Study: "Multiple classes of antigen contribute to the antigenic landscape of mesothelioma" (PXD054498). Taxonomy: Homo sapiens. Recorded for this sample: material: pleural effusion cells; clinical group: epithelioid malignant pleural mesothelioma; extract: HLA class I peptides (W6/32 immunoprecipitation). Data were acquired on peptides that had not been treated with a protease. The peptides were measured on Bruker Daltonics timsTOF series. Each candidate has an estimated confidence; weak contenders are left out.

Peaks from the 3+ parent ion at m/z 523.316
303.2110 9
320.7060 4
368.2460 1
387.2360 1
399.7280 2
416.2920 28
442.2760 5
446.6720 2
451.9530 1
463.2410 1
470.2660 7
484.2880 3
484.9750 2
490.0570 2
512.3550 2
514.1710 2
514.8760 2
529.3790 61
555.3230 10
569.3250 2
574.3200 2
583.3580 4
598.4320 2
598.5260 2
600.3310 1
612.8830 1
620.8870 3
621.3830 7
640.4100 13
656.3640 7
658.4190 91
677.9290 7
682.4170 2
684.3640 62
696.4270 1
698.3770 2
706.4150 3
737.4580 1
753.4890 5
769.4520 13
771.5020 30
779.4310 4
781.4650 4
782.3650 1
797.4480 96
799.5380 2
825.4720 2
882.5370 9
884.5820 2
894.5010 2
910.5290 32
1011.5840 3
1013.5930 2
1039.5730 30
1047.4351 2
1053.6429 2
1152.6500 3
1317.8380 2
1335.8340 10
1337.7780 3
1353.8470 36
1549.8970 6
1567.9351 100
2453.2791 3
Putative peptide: DVIRAELLEIIKR
Certainty: 99%
Modifications: none | Formula: C70H126N20O20 | Monoisotopic mass: 1566.9457 Da | Matched intensity: 89% | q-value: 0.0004 | From protein: Putative pre-mRNA-splicing factor ATP-dependent RNA helicase DHX32 (DHX32, Q7L7V1) | Protein positions: 585-597 | Taxon: Homo sapiens | Measured neutral mass: 1566.926 Da
Ion assignments: 303.2110 y_2, 320.7060 y_5-H2O++, 416.2920 y_3, 451.9530 y_11+++, 470.2660 internal-IRAE, 484.2880 b_4, 484.9750 y_12+++, 512.3550 y_4-NH3, 529.3790 y_4, 555.3230 b_5, 620.8870 y_10++, 640.4100 y_5-H2O, 656.3640 a_6, 658.4190 y_5, 684.3640 b_6, 753.4890 y_6-H2O, 769.4520 a_7, 771.5020 y_6, 779.4310 b_7-H2O, 797.4480 b_7, 882.5370 a_8, 884.5820 y_7, 910.5290 b_8, 1011.5840 a_9, 1039.5730 b_9, 1152.6500 b_10, 1335.8340 y_11-H2O, 1353.8470 y_11, 1567.9351 p